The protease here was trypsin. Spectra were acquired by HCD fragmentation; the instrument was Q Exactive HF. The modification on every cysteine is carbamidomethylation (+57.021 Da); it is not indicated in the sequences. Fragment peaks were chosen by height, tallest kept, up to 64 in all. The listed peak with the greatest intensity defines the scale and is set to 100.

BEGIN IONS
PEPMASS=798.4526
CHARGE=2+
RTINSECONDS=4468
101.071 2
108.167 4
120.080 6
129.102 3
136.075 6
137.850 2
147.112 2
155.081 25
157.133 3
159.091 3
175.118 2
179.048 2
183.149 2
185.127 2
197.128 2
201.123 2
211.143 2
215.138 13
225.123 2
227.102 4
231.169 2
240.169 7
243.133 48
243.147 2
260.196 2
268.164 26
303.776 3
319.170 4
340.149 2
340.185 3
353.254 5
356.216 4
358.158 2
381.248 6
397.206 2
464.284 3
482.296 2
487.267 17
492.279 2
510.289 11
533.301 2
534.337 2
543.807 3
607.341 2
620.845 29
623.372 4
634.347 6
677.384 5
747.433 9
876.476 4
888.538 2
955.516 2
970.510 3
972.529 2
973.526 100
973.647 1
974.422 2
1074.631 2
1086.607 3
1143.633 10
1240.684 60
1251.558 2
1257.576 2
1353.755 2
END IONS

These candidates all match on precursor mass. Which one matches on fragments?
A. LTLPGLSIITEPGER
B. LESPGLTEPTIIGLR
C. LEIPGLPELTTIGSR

Candidate C, LEIPGLPELTTIGSR. Ion matches (b and y): 3 for A, 4 for B and 19 for C.

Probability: 99%
Matched peaks: [(175.118, "y1+"), (319.170, "y3+"), (533.301, "y5+"), (634.347, "y6+"), (747.433, "y7+"), (876.476, "y8+"), (973.526, "y9+"), (487.267, "y9++"), (1086.607, "y10+"), (543.807, "y10++"), (1143.633, "y11+"), (1240.684, "y12+"), (620.845, "y12++"), (1353.755, "y13+"), (677.384, "y13++"), (243.133, "b2+"), (356.216, "b3+"), (510.289, "b5+"), (623.372, "b6+"), (955.516, "y9-H2O+"), (225.123, "b2-H2O+"), (492.279, "b5-H2O+"), (215.138, "a2+"), (482.296, "a5+"), (155.081, "int. PG"), (183.149, "int. IP-CO"), (211.143, "int. IP"), (227.102, "int. PE"), (268.164, "int. IPG"), (340.185, "int. EIP"), (381.248, "int. IPGL"), (397.206, "int. EIPG"), (607.341, "int. PGLPEL")]